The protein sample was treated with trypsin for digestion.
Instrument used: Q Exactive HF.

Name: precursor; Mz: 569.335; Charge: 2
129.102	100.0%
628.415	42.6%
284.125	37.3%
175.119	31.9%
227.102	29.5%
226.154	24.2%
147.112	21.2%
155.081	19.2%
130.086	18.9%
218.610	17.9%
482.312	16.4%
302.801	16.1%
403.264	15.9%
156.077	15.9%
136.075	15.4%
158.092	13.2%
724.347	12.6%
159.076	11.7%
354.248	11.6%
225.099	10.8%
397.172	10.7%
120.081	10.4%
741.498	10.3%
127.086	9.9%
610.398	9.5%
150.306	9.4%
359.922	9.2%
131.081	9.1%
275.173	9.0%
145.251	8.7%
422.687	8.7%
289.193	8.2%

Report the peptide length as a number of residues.
It has 10 residues.

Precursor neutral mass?
A neutral mass of 1136.655 Da follows from (m/z − 1.00728) × 2.

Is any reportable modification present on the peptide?
Yep: acetylation on the N-terminus.

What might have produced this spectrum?
#1 [+42.0106]-AGPEIPKKQK (secure)

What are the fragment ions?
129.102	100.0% y1-H2O
628.415	42.6% y5
284.125	37.3% int. GPE
175.119	31.9% none
227.102	29.5% none
226.154	24.2% none
147.112	21.2% y1
155.081	19.2% none
130.086	18.9% y1-NH3
218.610	17.9% none
482.312	16.4% int. PKKQ
302.801	16.1% none
403.264	15.9% y3
156.077	15.9% none
136.075	15.4% none
158.092	13.2% none
724.347	12.6% none
159.076	11.7% none
354.248	11.6% int. PKK
225.099	10.8% none
397.172	10.7% b4
120.081	10.4% none
741.498	10.3% y6
127.086	9.9% none
610.398	9.5% none
150.306	9.4% none
359.922	9.2% none
131.081	9.1% none
275.173	9.0% y2
145.251	8.7% none
422.687	8.7% none
289.193	8.2% none